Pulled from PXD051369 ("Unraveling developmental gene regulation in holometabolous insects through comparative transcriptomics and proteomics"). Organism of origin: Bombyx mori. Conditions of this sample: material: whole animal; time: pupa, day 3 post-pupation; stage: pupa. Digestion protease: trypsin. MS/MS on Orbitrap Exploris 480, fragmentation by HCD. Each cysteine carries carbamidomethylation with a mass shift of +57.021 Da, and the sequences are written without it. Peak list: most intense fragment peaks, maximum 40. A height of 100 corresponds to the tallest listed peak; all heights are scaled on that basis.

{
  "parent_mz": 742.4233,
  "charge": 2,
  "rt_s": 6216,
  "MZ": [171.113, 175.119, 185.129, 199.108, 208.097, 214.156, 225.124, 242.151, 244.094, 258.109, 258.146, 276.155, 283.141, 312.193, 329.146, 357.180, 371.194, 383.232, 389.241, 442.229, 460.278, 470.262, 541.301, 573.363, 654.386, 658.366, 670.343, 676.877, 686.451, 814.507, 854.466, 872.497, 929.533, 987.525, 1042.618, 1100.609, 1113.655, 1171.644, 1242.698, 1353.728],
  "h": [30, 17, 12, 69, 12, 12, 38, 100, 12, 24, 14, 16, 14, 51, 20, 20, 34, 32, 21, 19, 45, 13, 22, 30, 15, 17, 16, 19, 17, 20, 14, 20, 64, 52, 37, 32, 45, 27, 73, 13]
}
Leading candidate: IQEAIDQLLALEK 99%
PTMs: none
Mass error: +1.8 ppm
Precursor neutral mass: 1482.832 Da
Residues whose order the peaks leave open: I1-Q2, E12-K13
Peak assignments: 185.13 int. AI, 214.16 a2, 225.12 b2-17, 242.15 b2, 244.09 int. DQ, 258.11 int. QE, 258.15 y2-18, 276.16 y2, 329.15 int. QEA, 357.18 int. IDQ, 371.19 b3, 389.24 y3, 442.23 b4, 460.28 y4, 470.26 int. IDQL, 573.36 y5, 670.34 b6, 676.88 y12-18^2+, 686.45 y6, 814.51 y7, 929.53 y8, 1042.62 y9, 1113.66 y10, 1242.70 y11, 1353.73 y12-17